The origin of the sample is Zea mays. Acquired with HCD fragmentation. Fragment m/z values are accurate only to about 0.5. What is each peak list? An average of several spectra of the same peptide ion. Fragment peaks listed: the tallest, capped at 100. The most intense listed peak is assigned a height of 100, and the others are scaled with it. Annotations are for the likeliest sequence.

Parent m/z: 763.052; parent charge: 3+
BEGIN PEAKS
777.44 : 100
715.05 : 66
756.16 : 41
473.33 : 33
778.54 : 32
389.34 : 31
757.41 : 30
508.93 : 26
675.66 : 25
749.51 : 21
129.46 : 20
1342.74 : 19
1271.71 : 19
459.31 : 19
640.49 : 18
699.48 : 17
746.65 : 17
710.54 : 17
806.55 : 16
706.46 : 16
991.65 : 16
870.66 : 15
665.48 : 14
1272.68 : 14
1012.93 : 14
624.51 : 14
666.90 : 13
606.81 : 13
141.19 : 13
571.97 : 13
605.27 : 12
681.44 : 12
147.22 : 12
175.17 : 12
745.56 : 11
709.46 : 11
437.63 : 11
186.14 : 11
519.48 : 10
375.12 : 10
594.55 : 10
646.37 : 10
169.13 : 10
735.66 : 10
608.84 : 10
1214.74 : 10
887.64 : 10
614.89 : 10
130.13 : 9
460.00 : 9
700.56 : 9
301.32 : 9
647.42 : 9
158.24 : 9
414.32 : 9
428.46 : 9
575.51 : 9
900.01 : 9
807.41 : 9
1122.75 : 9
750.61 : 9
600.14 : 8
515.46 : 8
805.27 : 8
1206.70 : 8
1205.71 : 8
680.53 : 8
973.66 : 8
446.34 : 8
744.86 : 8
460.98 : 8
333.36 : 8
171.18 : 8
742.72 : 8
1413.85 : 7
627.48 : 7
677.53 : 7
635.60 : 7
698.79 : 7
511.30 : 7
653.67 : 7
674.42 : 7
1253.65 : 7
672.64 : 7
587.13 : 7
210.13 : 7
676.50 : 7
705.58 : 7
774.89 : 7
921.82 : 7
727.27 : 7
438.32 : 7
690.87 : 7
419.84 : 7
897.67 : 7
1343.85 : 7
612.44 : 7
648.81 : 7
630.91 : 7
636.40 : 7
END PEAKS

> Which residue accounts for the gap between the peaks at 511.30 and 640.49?
Peak-to-peak difference 129.19; matches glutamate (E), residue mass 129.04.

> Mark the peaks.
147.22,y1 +K
333.36,y3 +SV
446.34,y4 +L
575.51,y5 +E
870.66,y8 +GHT
1214.74,y12
1271.71,y13 +G
1342.74,y14 +A
1413.85,y15 +A
756.16,y16²⁺ +P
414.32,b4
511.30,b5 +P
640.49,b6 +E
777.44,b7 +H
389.34,b7²⁺
508.93,b10²⁺ +PAA
594.55,b13²⁺ +GGG
709.46,b15²⁺ +TE
806.55,b17²⁺ +GH
571.97,b18³⁺ +T
130.13,y1-NH3
1253.65,y13-H2O
627.48,y13-H2O²⁺
612.44,a6
749.51,a7
473.33,b9²⁺ or b15³⁺
757.41,prec-H2O³⁺
778.54,b7+i
1272.68,y13+i
1343.85,y14+i

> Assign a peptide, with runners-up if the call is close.
GSLRPEHPAAGGGTEGHTELSVK (0.99)